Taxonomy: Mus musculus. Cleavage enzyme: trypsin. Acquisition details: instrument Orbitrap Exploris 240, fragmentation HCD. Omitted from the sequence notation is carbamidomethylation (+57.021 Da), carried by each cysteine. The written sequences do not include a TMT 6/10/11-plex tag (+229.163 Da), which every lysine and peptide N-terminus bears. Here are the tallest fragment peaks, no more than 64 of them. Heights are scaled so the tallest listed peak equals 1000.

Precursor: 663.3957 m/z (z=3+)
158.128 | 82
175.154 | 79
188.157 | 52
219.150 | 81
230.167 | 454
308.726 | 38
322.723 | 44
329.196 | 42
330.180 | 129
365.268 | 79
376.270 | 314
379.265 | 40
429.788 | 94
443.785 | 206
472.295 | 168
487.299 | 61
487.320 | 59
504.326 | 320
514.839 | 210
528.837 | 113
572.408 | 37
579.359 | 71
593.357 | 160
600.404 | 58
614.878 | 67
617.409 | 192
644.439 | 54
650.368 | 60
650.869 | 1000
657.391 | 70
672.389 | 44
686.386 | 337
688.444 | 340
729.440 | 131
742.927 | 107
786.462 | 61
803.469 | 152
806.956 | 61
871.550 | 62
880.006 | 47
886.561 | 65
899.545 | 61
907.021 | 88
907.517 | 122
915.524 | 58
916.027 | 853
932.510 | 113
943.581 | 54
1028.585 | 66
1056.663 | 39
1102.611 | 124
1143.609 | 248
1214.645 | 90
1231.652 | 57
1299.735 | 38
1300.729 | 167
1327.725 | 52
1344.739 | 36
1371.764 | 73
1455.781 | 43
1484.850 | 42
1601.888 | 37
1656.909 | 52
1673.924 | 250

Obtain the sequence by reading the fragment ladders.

A precursor at m/z 663.3957 with charge 3+ means a neutral mass of 1987.165 Da.

Series: y; read from: C-terminus; start: water plus a proton (19.018):
y1 376.270: +357.252 = K(+229.16)
y2 504.326: +128.056 = Q
y3 617.409: +113.083 = L/I
y4 688.444: +71.035 = A
y5 803.469: +115.025 = D
y6 932.510: +129.041 = E
y8 1102.611: +170.101 = possibly A + V, or G + L/I (order not shown)
y9 1231.652: +129.041 = E
y10 1344.739: +113.087 = L/I
Last y ion to whole peptide (MH+): 643.43 = possibly G + K(+229.16), after taking off the terminal +229.16 (order not shown)

b series from the N-terminal end, starting value H+ (1.007):
b2 644.439: +643.432 = possibly G + K(+229.16), after taking off the terminal +229.16 (order not shown)
b4 886.561: +242.122 = possibly E + L/I (order not shown)
b5 943.581: +57.020 = G
b6 1056.663: +113.082 = L/I
b8 1300.729: +244.066 = possibly D + E (order not shown)
b9 1371.764: +71.035 = A
b10 1484.850: +113.086 = L/I
Last b ion to MH+ minus water: 485.31 = possibly K(+229.16) + Q (order not shown)

From these steps alone: [643.432 Da]LEGLEDALQK. I and L are not distinguished.

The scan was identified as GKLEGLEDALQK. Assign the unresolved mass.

643.432 Da is (+229.16)-GK(+229.16), whose residues add up to 643.442.
Total: 1987.192 Da calculated, 1987.165 Da from the precursor.

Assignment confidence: very strong
Marked peaks:
- tag ion, 230.167
- b2^2+, 322.723
- y1, 376.270
- b3^2+, 379.265
- b4^2+, 443.785
- b5^2+, 472.295
- y2-NH3, 487.299
- y2, 504.326
- b6^2+, 528.837
- b7^2+, 593.357
- y3, 617.409
- b2, 644.439
- b8^2+, 650.869
- prec-H2O^3+, 657.391
- b9^2+, 686.386
- y4, 688.444
- b10^2+, 742.927
- y5, 803.469
- b11^2+, 806.956
- b4, 886.561
- y6, 932.510
- b5, 943.581
- b6, 1056.663
- y8, 1102.611
- y9, 1231.652
- b8, 1300.729
- y10, 1344.739
- b9, 1371.764
- b10, 1484.850